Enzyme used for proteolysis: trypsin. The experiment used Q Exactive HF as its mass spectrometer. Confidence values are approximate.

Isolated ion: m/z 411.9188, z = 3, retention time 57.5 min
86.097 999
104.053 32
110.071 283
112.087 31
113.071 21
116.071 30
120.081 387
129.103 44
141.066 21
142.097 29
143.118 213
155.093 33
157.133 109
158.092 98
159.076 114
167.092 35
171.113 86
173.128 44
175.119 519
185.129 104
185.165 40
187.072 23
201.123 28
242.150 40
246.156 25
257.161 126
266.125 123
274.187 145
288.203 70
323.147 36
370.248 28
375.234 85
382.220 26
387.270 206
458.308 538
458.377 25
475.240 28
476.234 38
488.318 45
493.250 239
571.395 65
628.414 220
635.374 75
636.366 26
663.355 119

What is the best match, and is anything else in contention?
HQGLGLGLALVR (confident)

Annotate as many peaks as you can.
imm(L/I) (86.10); y4 (458.31); y1 (175.12); imm(H) (110.07); b5 (493.25); y6 (628.41); GL-28 internal (143.12); y3 (387.27); y2 (274.19); y2-17 (257.16); b2 (266.13); b7 (663.36); LA-28 internal (157.13); LA internal (185.13); y1-17 (158.09); GL internal (171.11); y5 (571.40); GLA internal (242.15); b3 (323.15); imm(R-17) (112.09); y3-17 (370.25); b5-18 (475.24)

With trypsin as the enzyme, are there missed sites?
No missed sites.

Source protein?
histidine kinase (SAMN04488557_3937, A0A1I7NW82, Hyphomicrobium facile), residues 390 to 401; number of other genes with the same peptide: 1.

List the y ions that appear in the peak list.
y1, y2, y3, y4, y5 and y6.